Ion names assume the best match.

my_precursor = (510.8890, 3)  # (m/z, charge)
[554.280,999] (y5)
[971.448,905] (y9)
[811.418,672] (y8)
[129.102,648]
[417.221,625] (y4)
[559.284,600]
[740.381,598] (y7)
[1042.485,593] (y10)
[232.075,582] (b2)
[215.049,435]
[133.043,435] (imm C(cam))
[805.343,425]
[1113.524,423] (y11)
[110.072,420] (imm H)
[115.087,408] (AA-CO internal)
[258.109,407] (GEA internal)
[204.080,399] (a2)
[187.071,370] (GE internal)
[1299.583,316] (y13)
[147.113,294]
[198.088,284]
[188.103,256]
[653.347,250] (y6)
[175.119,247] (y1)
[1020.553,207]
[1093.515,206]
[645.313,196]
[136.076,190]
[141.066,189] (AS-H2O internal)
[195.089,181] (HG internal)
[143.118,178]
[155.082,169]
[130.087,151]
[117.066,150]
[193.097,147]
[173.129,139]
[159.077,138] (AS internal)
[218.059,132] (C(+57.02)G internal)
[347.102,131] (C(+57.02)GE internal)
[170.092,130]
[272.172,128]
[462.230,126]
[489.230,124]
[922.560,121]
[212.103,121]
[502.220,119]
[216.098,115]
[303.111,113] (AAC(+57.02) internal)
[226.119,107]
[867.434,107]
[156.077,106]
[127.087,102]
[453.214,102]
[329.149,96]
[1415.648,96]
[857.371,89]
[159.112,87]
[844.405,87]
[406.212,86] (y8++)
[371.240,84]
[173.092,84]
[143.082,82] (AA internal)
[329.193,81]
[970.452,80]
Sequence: AC(+57.02)GEAAC(+57.02)ASVHGANR
Est. probability: 0.99
Modified residues: carbamidomethylation on C2 and carbamidomethylation on C7
Molecular formula: C58H95N23O22S2
Calculated mass: 1529.6463 Da
Matched intensity: 58%
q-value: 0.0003
Protein: Succinate dehydrogenase [ubiquinone] flavoprotein subunit, mitochondrial (Sdha, Q8K2B3)
Species: Mus musculus
Termini: one end was not made by the enzyme

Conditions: Species: Mus musculus. Sample conditions: strain: NOD; material: pancreatic islets. Protein cleavage by trypsin. These spectra were measured on timsTOF. Peaks come from MaxQuant's processed lists, in which most multiply charged fragments are given as 1+.